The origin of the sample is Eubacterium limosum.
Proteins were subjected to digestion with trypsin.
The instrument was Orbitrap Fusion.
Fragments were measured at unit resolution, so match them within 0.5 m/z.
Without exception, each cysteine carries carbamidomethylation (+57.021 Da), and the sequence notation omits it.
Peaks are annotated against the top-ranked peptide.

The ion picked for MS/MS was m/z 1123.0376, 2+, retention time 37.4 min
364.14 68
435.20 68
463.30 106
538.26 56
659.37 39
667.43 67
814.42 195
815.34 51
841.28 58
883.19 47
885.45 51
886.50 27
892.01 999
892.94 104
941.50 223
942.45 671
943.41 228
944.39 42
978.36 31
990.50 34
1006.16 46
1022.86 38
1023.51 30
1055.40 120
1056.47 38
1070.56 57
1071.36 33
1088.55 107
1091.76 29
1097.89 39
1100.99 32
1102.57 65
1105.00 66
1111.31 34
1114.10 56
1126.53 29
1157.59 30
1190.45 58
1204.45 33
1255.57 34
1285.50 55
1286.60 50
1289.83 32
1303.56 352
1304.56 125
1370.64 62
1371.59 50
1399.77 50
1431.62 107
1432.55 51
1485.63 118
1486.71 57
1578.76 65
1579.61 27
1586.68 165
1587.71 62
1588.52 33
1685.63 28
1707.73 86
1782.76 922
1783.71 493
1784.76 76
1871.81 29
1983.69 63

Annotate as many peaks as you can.
ion	m/z
y4	538.26
y5	667.43
y6	814.42
y7	885.45
y8	942.45
y9	1055.40
y10	1126.53
y11	1255.57
y12	1370.64
y13	1485.63
y14	1586.68
y15	1685.63
y16	1782.76
y16^2	892.01
y17^2	941.50
y18^2	1022.86
b3	364.14
b4	463.30
b6	659.37
b9	990.50
b11	1190.45
b12	1303.56
b14	1431.62
b15	1578.76
b16	1707.73
b12-H2O	1285.50
a4	435.20
precursor-H2O^2	1114.10
y6 M+1	815.34
y7 M+1	886.50
y8 M+1	943.41
y9 M+1	1056.47
b12-H2O M+1	1286.60
b12 M+1	1304.56
y12 M+1	1371.59
b14 M+1	1432.55
y13 M+1	1486.71
b15 M+1	1579.61
y14 M+1	1587.71
y16 M+1	1783.71

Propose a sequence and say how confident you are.
AEYVPVTDDEAIGAFEYLSR, confident, 99%